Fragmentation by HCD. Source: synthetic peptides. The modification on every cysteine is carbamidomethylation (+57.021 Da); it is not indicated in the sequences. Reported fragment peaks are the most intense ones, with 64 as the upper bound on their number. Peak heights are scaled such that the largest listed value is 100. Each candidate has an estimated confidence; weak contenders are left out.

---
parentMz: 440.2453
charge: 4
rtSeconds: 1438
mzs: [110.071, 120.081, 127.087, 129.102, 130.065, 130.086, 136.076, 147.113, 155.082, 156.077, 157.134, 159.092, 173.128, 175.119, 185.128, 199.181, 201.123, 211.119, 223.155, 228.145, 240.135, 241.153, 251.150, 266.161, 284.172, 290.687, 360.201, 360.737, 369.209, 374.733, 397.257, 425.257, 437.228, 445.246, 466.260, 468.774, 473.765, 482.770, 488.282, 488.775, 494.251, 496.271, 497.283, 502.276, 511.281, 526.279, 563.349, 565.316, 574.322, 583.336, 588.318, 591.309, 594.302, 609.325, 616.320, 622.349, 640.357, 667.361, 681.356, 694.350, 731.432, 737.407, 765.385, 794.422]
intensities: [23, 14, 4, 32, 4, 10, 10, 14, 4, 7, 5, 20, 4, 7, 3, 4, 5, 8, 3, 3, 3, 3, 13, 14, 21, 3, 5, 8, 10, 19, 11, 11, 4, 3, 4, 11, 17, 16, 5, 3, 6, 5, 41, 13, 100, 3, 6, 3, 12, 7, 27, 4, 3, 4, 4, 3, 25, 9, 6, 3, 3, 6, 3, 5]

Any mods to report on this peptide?
None.

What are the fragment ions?
y1	147.113
y2	284.172
y3	397.257
y4	583.336
y5	640.357
y6	737.407
y6^2	369.209
b2	228.145
b4^2	241.153
b5^2	290.687
b7^2	374.733
b9^2	482.770
b10^2	511.281
b12^2	588.318
b13^2	681.356
y1-H2O	129.102
y1-NH3	130.086
y2-H2O	266.161
b2-NH3	211.119
b7-NH3	731.432
b9-H2O^2	473.765
b10-H2O^2	502.276
int. GP-CO	127.087
int. GP	155.082
int. LH-CO	223.155
int. LH	251.150
int. WLH	437.228
int. GWLH	494.251
immonium H	110.071
immonium W	159.092

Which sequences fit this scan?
{"ARPRVPAESGPGWLHK": 0.99}

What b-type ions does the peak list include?
b2, b4, b5, b7, b9, b10, b12 and b13.